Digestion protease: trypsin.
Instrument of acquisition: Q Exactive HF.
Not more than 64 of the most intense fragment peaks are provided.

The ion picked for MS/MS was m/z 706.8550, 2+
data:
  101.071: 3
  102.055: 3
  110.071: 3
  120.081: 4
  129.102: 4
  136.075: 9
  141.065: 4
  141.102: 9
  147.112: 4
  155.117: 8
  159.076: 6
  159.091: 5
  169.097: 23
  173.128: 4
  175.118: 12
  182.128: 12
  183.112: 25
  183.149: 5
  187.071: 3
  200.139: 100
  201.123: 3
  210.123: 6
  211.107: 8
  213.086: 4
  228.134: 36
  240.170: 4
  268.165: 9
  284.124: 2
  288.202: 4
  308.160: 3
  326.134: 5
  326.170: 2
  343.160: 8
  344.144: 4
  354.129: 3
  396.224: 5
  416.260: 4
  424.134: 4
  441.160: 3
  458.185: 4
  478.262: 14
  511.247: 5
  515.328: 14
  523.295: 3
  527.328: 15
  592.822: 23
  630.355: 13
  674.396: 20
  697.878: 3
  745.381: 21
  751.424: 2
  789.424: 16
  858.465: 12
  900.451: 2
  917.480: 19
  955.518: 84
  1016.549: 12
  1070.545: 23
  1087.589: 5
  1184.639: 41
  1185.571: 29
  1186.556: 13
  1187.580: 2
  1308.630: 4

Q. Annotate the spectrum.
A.
imm Q 101.071
y1+ 175.118
a2+ 200.139
b2-H2O+ 210.123
b2-NH3+ 211.107
internal-DP 213.086
b2+ 228.134
y2+ 288.202
b3-NH3+ 326.134
internal-DPI 326.170
b3+ 343.160
internal-LDD 344.144
y3+ 416.260
b4-NH3+ 441.160
b4+ 458.185
y8++ 478.262
y4+ 515.328
y5+ 630.355
y6+ 745.381
y7+ 858.465
y8+ 955.518
y9+ 1070.545
y10+ 1185.571

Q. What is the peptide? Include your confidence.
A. NLDDPIDDVQLR (prob. 0.99)
Probably mixed in: QVPAVQDFPAALR [z=2] - b4+ 396.224, y5+ 527.328, y6+ 674.396, y7+ 789.424, y8+ 917.480, y9+ 1016.549, y10+ 1087.589, y11+ 1184.639